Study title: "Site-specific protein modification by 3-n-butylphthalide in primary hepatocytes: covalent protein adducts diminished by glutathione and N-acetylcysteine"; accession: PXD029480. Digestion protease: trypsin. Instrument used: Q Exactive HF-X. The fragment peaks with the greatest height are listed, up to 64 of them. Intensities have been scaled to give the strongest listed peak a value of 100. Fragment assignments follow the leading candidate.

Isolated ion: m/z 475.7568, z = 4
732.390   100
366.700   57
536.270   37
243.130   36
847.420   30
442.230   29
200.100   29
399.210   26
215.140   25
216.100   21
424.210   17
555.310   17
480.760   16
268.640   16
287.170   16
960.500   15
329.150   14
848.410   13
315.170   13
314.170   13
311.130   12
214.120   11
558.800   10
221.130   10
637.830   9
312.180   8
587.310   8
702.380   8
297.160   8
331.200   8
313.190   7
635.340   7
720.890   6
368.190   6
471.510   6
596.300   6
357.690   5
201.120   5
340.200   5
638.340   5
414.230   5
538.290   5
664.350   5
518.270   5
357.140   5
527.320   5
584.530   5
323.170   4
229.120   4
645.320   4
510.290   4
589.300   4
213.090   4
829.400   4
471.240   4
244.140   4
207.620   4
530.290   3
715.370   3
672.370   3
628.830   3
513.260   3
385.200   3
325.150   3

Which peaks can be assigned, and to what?
y2 +HR (312.18), y3 +S (399.21), y4 +H (536.27), y4^2+ (268.64), y5 +V (635.34), y6 +P (732.39), y6^2+ (366.70), y7 +D (847.42), y7^2+ (424.21), y8 +I (960.50), y8^2+ (480.76), y9^2+ +V (530.29), y10^2+ +G (558.80), y11^2+ +G (587.31), y12^2+ +T (637.83), y17^3+ (596.30), b2 +LE (243.13), b3 +A (314.17), b4 +Q (442.23), b5 +I (555.31), y6-NH3 (715.37), y6-H2O^2+ (357.69), y7-H2O (829.40), y12-H2O^2+ (628.83), y13-H2O^2+ (664.35), y14-H2O^2+ (720.89), b5-NH3 (538.29), a2 (215.14), a5 (527.32), GGV internal (214.12), TGG internal (216.10), ID internal (229.12), AQI internal (313.19)

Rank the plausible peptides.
{"LEAQIATGGVIDPVHSHR": "firm, 99%"}

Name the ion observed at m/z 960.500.
The peak at m/z 960.500 comes from y8, that is, the last 8 residues (IDPVHSHR), charge 1+.

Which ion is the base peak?
The signal at m/z 732.390 corresponds to y6, namely the last 6 residues (PVHSHR), charge 1+.